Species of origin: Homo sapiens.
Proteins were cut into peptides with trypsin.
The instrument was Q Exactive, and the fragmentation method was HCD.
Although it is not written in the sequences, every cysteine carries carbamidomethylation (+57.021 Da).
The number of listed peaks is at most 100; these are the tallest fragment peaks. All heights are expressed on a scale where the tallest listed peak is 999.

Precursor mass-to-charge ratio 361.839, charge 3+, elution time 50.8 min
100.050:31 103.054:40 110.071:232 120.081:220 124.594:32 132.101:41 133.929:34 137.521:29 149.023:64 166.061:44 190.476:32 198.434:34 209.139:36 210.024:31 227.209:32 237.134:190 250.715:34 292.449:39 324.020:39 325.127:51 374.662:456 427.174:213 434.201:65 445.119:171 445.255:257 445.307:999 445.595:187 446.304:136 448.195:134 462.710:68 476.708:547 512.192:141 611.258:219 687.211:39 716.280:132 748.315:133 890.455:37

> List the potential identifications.
VHCDVHFGL, probability 99%

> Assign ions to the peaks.
imm. H at 110.071 | imm. F at 120.081 | y1 at 132.101 | a2 at 209.139 | b2 at 237.134 | b6++ at 374.662 | b7++ at 448.195 | b8++ at 476.708 | b4 at 512.192 | b5 at 611.258 | b6 at 748.315

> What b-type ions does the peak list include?
b2, b4, b5, b6, b7 and b8.

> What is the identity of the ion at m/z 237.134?
m/z 237.134 is labelled b2, which refers to the first 2 residues (VH), charge 1+.